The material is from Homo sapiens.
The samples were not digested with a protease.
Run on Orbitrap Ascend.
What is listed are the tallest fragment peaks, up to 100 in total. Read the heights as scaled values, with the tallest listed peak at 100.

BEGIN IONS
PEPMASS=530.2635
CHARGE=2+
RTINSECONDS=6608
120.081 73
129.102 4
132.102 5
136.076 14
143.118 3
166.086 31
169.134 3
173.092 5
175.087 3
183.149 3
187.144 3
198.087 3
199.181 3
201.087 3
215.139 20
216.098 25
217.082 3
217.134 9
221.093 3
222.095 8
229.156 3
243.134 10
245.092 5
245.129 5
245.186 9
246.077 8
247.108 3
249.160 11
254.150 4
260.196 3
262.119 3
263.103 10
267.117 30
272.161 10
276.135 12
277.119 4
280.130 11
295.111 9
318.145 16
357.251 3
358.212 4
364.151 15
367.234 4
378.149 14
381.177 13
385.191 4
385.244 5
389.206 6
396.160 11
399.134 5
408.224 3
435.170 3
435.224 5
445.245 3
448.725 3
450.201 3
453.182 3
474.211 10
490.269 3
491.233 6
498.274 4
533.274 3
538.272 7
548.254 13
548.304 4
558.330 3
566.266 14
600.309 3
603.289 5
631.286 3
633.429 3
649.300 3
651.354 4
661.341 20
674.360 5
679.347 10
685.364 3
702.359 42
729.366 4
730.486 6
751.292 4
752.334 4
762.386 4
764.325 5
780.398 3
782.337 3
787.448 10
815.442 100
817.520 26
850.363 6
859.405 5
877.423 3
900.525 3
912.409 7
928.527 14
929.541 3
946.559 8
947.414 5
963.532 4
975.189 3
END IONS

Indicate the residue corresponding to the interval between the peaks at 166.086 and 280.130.
Here the gap is 114.044, a match for asparagine (N) with its residue mass of 114.043.

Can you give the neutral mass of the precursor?
(m/z − 1.00728) × 2 = 1058.512 Da.

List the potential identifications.
MYTLGITNF
Confidence: confident, 99%
Next best: none in contention

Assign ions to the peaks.
immonium F	120.081
y_1	166.086
a_2	267.117
b_6-H2O	661.341
y_3-NH3	364.151
immonium Y	136.076
b_3-H2O	378.149
b_5	566.266
b_5-H2O	548.254
y_3	381.177
b_3	396.160
y_2	280.130
int(TLG)	272.161
y_2-NH3	263.103
b_6	679.347
b_2	295.111
a_5	538.272
b_4-H2O	491.233
int(TLGI)	385.244
int(YTLG)	435.224
int(TLG-H2O)	254.150
a_6	651.354
b_7-H2O	762.386
y_2-H2O	262.119
b_7	780.398
y_5-H2O	533.274